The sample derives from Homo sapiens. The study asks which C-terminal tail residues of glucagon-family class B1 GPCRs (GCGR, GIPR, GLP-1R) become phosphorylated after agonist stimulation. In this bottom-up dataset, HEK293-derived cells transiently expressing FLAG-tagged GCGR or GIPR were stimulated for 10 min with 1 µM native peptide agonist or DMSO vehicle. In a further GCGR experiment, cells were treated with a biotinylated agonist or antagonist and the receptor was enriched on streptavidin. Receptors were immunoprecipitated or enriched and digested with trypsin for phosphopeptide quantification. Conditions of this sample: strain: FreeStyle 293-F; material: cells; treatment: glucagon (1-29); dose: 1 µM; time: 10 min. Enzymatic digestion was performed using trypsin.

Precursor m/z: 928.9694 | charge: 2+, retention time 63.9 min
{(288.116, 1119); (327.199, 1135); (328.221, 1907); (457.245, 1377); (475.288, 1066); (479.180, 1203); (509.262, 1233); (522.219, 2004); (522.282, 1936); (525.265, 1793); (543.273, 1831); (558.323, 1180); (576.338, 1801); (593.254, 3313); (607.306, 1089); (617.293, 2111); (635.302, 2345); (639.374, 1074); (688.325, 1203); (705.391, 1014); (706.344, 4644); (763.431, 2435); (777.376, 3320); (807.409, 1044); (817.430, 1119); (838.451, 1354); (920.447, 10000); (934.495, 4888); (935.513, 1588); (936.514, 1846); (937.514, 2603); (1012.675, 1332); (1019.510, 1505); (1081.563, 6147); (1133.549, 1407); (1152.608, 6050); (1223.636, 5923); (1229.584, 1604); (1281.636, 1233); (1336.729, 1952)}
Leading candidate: TLLFTFNVPGSGNTYPK via the M+1 peak
Confidence: 70%
Alternative assignments: TLLFTFN(+0.98)VPGSGNTYPK 5%
Either deamidation, or the instrument picked a heavier isotope.
Observed mass: 1855.924 Da (M+1 peak)
Fragment annotation, taking the likeliest candidate: 920.447 [y9] | 937.514 [b8 13C] | 328.221 [b3] | 936.514 [b8] | 576.338 [b5] | 1019.510 [y10] | 1133.549 [y11] | 558.323 [b5-H2O] | 475.288 [b4] | 705.391 [b6-H2O]